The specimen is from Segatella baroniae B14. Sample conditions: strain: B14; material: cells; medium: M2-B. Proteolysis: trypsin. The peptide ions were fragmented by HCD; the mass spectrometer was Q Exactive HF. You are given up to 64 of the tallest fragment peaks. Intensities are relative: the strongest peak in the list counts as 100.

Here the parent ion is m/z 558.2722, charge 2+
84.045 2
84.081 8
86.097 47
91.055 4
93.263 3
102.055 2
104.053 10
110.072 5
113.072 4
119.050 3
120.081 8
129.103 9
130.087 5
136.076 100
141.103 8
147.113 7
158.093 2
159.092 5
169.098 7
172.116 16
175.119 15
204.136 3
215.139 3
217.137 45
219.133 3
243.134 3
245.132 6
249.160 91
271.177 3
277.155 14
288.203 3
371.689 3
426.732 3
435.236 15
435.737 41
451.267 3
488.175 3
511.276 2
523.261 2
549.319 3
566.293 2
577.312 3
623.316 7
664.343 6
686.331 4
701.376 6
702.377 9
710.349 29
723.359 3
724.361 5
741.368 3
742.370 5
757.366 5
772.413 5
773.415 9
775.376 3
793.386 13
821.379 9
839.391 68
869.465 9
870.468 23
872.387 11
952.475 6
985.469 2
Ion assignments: 84.045 = Imm-E-H2O | 86.097 = Imm-L/I | 102.055 = Imm-E | 136.076 = Imm-Y | 158.093 = y1-NH3 | 175.119 = y1 | 215.139 = int. IE-CO | 243.134 = int. IE | 249.160 = a2 | 271.177 = y2-NH3 | 277.155 = b2 | 288.203 = y2 | 451.267 = y3 | 566.293 = y4 | 623.316 = y5 | 710.349 = y6 | 821.379 = y7-H2O | 839.391 = y7 | 952.475 = y8
Proposed peptides: {"YIESGS(fo)YLR": 0.90}
Mods: formylation on S6
Monoisotopic mass: 1114.5295 Da
Backbone bonds with an ion: 8 of 8
Source protein: TonB-dependent receptor, plug (PBR_0363, D8DY14)
Residues: 1000-1008
Measured neutral mass: 1114.530 Da
Order not fixed by the main ion series: none